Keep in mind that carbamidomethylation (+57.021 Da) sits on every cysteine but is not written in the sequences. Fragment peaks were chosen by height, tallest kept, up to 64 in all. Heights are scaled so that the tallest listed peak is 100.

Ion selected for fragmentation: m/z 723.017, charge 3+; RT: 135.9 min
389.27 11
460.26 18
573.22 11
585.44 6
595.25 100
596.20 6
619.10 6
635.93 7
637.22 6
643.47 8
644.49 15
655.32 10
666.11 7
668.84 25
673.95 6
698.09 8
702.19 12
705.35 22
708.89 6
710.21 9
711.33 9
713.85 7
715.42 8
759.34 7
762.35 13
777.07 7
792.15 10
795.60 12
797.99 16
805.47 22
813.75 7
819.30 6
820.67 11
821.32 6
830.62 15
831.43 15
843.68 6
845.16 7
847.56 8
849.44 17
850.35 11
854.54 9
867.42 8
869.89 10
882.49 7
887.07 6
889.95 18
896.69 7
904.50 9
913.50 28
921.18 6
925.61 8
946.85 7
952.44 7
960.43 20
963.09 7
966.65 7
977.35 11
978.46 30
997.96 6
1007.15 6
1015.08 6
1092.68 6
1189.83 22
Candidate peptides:
1. EIVSEGTDFPDFDAALAAYK(+8) (firm, 99%)
PTMs: a heavy SILAC label on K20; Calculated monoisotopic mass: 2166.0248 Da; Bonds covered: 17 of 19; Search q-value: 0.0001
Peak annotations: y3 = 389.27 | y4 = 460.26 | y5 = 573.22 | y11(2+) = 595.25 | y6 = 644.49 | y12(2+) = 668.84 | y7 = 715.42 | b14(2+) = 762.35 | y14(2+) = 777.07 | b15(2+) = 797.99 | y15(2+) = 805.47 | y8 = 830.62 | b8 = 831.43 | b16(2+) = 854.54 | y16(2+) = 869.89 | b17(2+) = 889.95 | y17(2+) = 913.50 | b18(2+) = 925.61 | b9-18 or y9-17 = 960.43 | y18(2+) = 963.09 | y9 = 977.35 | b9 = 978.46 | b19-18(2+) = 997.96 | b19(2+) = 1007.15 | y10 = 1092.68 | y11 = 1189.83

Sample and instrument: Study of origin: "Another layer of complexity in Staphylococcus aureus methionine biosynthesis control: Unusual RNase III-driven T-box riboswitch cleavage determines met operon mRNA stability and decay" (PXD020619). The sample was prepared from Staphylococcus aureus subsp. aureus str. Newman. The proteins had been digested by trypsin. Note that fragmentation was by CID. Fragments were measured at unit resolution, so match them within 0.5 m/z.